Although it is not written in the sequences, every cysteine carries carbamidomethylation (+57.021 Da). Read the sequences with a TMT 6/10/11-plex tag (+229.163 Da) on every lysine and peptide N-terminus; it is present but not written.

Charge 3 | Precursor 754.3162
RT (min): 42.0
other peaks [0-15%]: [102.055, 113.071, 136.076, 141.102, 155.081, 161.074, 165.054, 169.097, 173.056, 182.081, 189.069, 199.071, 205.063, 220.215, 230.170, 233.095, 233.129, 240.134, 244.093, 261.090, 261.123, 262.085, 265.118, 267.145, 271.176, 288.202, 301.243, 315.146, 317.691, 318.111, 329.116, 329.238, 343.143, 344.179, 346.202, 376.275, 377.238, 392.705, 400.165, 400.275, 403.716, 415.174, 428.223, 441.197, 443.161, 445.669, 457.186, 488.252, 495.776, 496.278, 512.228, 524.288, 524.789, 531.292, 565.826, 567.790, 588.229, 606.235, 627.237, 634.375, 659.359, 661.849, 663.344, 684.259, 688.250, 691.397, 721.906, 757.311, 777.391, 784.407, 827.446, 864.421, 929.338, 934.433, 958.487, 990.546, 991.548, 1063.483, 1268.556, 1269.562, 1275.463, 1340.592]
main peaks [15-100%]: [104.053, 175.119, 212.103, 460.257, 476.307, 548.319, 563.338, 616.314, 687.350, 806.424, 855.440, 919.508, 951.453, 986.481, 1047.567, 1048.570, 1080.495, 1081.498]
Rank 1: EEGAAPAMPGGMGGMGGMGGM[Oxidation]Y (highly likely)
Modified residues: oxidation on M21; Monoisotopic mass: 2259.9294 Da; Precursor mass error: -1.2 ppm; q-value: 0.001; Organism: Oceanidesulfovibrio marinus; Observed mass: 2259.927 Da; Residues the ladder does not order: E1-E2, G3-A4, P9-M18
Interpreted peaks:
687.350 → b5
104.053 → imm(M)
855.440 → b7
986.481 → b8
460.257 → a2
616.314 → b4
212.103 → internal PGG
136.076 → imm(Y)
230.170 → intact tag
329.116 → y2
262.085 → internal GGM[Oxidation]
182.081 → y1
958.487 → a8
343.143 → internal MPGG
827.446 → a7
1275.463 → y14
457.186 → internal PGGMGG
240.134 → internal AAP
443.161 → y4
102.055 → imm(E)
488.252 → b2
265.118 → y2-CH4SO
784.407 → b6
400.165 → internal PGGMG
659.359 → a5
Probable second peptide in the scan: VAYAGDLAGMESSNDPYLR (3+), giving y1 175.119, y2 288.202, b2 400.275, y4 548.319, b3 563.338, b4 634.375, y5 663.344, b5 691.397, y6 777.391, b6 806.424, y7 864.421, b7 919.508, y8 951.453, b8 990.546, b9 1047.567, y9 1080.495, y11 1268.556

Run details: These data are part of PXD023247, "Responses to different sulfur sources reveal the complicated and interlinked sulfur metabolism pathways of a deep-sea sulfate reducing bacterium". In terms of species, the sample is from Oceanidesulfovibrio marinus. Recorded for this sample: run type: fraction series; strain: CS1; material: cells. The proteins were cleaved with trypsin. Instrument: Q Exactive Plus, HCD.